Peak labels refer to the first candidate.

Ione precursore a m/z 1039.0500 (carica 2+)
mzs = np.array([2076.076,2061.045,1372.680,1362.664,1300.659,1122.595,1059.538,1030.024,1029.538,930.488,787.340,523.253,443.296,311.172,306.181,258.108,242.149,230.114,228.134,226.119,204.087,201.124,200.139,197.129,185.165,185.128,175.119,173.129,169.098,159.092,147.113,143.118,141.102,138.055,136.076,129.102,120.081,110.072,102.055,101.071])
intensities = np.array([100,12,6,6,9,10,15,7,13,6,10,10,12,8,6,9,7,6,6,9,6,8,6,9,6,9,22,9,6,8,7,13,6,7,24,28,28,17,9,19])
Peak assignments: 175.119 -> y1, 930.488 -> y8, 1059.538 -> y9, 143.118 -> a1, 306.181 -> a2, 101.071 -> imm Q, 102.055 -> imm E, 136.076 -> imm Y
Best match: [Carbamidomethyl]-LYSELNKIEGSLQELQR [0.30]
Measured neutral mass: 2076.085 Da

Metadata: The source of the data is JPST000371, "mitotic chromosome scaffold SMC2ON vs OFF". Sample: Gallus gallus. Sample details: material: mitotic chromosome scaffold; silac mix: SMC2 on versus SMC2 off. The proteins underwent trypsin digestion. Instrument: LTQ Orbitrap Velos.